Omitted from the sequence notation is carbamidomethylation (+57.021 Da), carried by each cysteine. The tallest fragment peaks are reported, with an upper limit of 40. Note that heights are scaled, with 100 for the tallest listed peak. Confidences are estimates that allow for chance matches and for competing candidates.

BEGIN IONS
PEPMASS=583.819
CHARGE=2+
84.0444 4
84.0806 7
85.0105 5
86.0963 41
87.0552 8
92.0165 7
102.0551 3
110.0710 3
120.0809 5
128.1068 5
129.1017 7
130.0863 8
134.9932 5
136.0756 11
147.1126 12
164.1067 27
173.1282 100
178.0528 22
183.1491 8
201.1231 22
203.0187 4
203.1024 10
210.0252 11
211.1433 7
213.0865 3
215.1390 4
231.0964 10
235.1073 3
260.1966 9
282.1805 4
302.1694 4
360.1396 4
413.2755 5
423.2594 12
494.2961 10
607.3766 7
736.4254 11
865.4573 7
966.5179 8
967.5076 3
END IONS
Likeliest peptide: SLTEELAYLK
Probability: 99%
Could also be: none
Modified residues: none | Molecular formula: C53H87N11O18 | Calculated mass: 1165.6231 Da | Intensity explained: 71% | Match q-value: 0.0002 | Protein: Keratin, type I cytoskeletal 10 (KRT10, P13645) | Protein's organism: Homo sapiens | Neutral mass: 1165.623 Da | Cleavage: one end was not made by the enzyme | Order not shown by the fragments: S1-L2
Ion assignments: a2 (173.1282); imm L/I (86.0963); b2 (201.1231); y3 (423.2594); y1 (147.1126); imm Y (136.0756); y6 (736.4254); TE-CO internal (203.1024); TE internal (231.0964); y4 (494.2961); y2 (260.1966); y8 (966.5179); y1-NH3 (130.0863); y7 (865.4573); y1-H2O (129.1017); y5 (607.3766); imm K-NH3 (84.0806); LT internal (215.1390); b3 (302.1694); TEE internal (360.1396); imm E-H2O (84.0444); TE-H2O internal (213.0865); AY internal (235.1073); imm E (102.0551)

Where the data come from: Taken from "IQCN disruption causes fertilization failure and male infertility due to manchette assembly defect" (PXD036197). Taxon: Mus musculus. Conditions of this sample: strain: C57BL/6J; material: testis; time: 8 weeks of age; extract: calmodulin immunoprecipitation eluate. Protease for the digest: trypsin. The instrument used was Q Exactive HF. These are deconvoluted peaks, so an ion of higher charge, the precursor included, can appear at its 1+ m/z.